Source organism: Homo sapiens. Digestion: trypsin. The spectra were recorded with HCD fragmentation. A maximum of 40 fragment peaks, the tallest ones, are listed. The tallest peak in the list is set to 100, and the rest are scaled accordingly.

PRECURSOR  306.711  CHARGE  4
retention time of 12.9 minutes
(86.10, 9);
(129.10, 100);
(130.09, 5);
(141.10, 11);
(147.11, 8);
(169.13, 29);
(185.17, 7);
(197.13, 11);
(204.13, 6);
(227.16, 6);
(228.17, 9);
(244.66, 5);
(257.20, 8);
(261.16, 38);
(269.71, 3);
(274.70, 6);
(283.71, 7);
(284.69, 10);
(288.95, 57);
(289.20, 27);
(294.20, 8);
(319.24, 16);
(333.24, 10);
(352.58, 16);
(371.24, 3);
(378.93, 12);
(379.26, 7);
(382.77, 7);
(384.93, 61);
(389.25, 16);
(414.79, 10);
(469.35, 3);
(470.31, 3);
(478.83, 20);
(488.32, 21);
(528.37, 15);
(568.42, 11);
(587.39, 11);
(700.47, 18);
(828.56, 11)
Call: APVKKLVVKGGK
Confidence: 0.99
Alternatives: none in contention
Theoretical neutral mass: 1222.8125 Da; Intensity explained: 84%; Cleavages seen: 11 of 11; Taxon: Homo sapiens; Measured neutral mass: 1222.815 Da; Stretches of unproven order: none
Marked peaks:
y1: 147.11
y2: 204.13
y3: 261.16
y4: 389.25
y5: 488.32
y5++: 244.66
y6: 587.39
y6++: 294.20
y7: 700.47
y8: 828.56
y8++: 414.79
y9++: 478.83
y10++: 528.37
y10+++: 352.58
y11+++: 384.93
y11++++: 288.95
y1-H2O: 129.10
y1-NH3: 130.09
y4-H2O: 371.24
a2: 141.10
internal-PV-CO: 169.13
internal-PV: 197.13
internal-VK: 228.17
internal-KK: 257.20
internal-VKKL: 469.35
imm L/I: 86.10
y11++++ iso1: 289.20